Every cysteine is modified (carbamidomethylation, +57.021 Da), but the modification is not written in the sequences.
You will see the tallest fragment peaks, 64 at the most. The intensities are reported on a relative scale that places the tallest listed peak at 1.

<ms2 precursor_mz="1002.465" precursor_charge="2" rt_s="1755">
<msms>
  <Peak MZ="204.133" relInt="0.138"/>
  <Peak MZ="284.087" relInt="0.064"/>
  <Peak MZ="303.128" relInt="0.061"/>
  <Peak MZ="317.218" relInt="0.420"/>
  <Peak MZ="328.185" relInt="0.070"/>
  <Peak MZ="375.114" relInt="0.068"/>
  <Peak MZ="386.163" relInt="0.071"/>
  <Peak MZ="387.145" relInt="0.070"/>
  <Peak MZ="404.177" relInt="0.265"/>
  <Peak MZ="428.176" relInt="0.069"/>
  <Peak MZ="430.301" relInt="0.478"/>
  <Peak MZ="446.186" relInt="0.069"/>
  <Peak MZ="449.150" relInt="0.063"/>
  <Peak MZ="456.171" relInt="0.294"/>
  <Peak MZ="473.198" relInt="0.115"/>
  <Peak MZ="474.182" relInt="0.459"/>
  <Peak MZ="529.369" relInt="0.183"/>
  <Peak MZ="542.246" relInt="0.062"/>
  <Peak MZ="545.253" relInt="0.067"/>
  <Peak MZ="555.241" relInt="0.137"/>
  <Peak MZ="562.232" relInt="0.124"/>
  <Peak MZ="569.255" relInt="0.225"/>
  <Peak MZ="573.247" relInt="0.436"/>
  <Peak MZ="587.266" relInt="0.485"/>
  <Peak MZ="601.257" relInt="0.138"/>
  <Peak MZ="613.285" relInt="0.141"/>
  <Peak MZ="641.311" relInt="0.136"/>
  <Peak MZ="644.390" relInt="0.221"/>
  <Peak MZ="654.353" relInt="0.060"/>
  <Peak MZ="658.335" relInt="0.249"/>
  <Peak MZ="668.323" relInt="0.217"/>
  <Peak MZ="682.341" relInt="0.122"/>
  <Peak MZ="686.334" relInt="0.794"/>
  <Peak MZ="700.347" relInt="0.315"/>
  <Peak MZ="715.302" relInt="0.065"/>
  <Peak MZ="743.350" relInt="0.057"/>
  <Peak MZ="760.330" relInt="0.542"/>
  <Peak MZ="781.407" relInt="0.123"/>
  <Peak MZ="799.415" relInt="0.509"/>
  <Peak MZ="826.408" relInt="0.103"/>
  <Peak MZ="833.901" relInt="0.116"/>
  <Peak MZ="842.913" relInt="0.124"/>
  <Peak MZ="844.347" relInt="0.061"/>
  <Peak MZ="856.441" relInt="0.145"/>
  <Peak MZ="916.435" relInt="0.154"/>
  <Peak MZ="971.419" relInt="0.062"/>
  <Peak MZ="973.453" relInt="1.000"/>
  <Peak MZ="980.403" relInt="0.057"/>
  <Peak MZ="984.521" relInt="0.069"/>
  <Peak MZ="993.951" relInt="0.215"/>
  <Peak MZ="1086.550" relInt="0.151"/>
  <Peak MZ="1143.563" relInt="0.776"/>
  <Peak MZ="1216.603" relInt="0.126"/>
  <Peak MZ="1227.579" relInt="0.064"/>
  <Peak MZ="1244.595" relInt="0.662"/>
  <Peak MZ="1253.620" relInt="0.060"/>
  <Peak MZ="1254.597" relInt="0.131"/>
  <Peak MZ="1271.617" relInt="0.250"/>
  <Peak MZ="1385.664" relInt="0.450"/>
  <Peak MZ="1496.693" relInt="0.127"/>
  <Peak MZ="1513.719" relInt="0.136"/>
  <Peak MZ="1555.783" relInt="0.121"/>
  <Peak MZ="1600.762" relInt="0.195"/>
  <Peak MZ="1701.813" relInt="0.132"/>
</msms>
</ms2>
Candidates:
* SSQTSQNQGLGRPTLEGDE - 0.99
Modifications: none
Calculated mass: 2002.9192 Da
Intensity explained: 52%
Observed mass: 2002.915 Da
Assignments: 449.150 -> y4, 562.232 -> y5, 760.330 -> y7, 916.435 -> y8, 973.453 -> y9, 1086.550 -> y10, 1143.563 -> y11, 1271.617 -> y12, 1385.664 -> y13, 1513.719 -> y14, 1600.762 -> y15, 1701.813 -> y16, 303.128 -> b3, 404.177 -> b4, 1244.595 -> b12, 1555.783 -> b15, 842.913 -> b16++, 1253.620 -> y12-H2O, 1254.597 -> y12-NH3, 1496.693 -> y14-NH3, 386.163 -> b4-H2O, 387.145 -> b4-NH3, 473.198 -> b5-H2O, 474.182 -> b5-NH3, 601.257 -> b6-H2O, 715.302 -> b7-H2O, 844.347 -> b8-NH3, 1227.579 -> b12-NH3, 833.901 -> b16-H2O++, 1216.603 -> a12, 993.951 -> p-NH3++, 613.285 -> internal PTLEGD

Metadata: The sample was obtained from Homo sapiens. The peptide ions were fragmented by HCD.